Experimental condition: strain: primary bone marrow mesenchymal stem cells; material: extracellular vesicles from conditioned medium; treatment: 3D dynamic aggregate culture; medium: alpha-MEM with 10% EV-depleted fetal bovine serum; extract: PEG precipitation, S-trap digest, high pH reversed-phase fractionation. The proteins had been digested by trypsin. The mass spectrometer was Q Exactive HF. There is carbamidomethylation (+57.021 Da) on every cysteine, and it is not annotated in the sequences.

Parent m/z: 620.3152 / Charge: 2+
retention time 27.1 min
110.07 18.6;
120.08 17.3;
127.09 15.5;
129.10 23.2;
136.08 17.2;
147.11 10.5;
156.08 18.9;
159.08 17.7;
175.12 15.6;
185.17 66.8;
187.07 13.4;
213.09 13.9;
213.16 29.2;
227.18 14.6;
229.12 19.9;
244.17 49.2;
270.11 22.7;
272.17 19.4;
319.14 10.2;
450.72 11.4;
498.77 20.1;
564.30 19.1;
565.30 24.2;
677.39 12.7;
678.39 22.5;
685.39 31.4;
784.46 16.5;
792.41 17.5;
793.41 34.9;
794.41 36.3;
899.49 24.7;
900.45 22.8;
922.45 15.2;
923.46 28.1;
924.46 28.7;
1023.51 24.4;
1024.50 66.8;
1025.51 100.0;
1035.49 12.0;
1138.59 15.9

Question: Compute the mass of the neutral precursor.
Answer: First m/z − 1.00728, then × 2: 1238.616 Da.

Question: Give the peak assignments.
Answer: 129.10 = y1-H2O+; 147.11 = y1+; 159.08 = a2+; 187.07 = b2+; 244.17 = y2+; 498.77 = y9++; 685.39 = y6+; 784.46 = y7+; 899.49 = y8+

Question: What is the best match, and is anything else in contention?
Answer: GEGPDVDVNLPK
Confidence in the match: secure, 99%

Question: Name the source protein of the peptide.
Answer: Neuroblast differentiation-associated protein AHNAK (AHNAK, Q09666), residues 2781 to 2792.

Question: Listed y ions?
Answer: y1, y2, y6, y7, y8 and y9.

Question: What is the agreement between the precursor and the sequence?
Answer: m/z (calc) = 620.3144; error = +1.3 ppm.

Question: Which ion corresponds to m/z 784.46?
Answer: The annotation at m/z 784.46 is y7+, which stands for the last 7 residues (VDVNLPK), charge 1+.